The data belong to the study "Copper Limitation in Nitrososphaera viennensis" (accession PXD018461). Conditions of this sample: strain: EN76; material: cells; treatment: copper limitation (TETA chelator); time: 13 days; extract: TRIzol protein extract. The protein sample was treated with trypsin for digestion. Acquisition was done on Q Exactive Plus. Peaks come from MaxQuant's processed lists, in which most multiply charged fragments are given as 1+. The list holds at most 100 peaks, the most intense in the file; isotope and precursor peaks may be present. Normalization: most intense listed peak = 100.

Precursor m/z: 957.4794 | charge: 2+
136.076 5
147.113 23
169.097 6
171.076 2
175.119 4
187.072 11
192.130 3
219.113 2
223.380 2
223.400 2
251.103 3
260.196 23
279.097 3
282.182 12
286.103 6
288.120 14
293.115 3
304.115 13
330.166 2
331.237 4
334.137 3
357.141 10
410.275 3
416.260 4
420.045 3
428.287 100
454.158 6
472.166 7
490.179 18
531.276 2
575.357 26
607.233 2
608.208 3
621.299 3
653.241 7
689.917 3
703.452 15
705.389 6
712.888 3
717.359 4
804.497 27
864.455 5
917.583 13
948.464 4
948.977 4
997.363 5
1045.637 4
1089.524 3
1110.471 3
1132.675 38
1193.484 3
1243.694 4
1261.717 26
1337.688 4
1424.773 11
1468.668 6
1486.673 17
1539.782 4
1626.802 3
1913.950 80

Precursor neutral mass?
Take the m/z, subtract 1.00728, multiply what remains by 2, and you get 1912.944 Da.

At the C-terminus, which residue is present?
Lysine, i.e. K.

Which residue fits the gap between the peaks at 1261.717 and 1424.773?
That is a gap of 163.056, so it matches tyrosine (Y) (residue mass 163.063).

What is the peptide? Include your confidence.
ADTSDYESQLTKFPALK
Posterior probability: 0.99

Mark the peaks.
imm(Y) (136.076) | y1 (147.113) | int PA (169.097) | b2 (187.072) | int DY-CO (251.103) | y2 (260.196) | int DY (279.097) | int PAL (282.182) | int DTS-H2O (286.103) | b3 (288.120) | int YE (293.115) | int DTS (304.115) | y3 (331.237) | b4-H2O (357.141) | y4-H2O (410.275) | y4 (428.287) | b5-H2O (472.166) | b5 (490.179) | y5 (575.357) | b6 (653.241) | y6 (703.452) | y12++ (712.888) | y7 (804.497) | y15++ (864.455) | y8 (917.583) | precursor-H2O++ (948.464) | precursor-NH3++ (948.977) | b9 (997.363) | y9 (1045.637) | b10 (1110.471) | y10 (1132.675) | b11-H2O (1193.484) | y11-H2O (1243.694) | y11 (1261.717) | y12 (1424.773) | b13-H2O (1468.668) | b13 (1486.673) | precursor (1913.950)

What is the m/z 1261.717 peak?
m/z 1261.717 is due to y11, that is, the last 11 residues (ESQLTKFPALK), charge 1+.

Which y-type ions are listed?
y1, y2, y3, y4, y5, y6, y7, y8, y9, y10, y11, y12 and y15.

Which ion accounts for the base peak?
The signal at m/z 428.287 is annotated y4: the last 4 residues (PALK), charge 1+.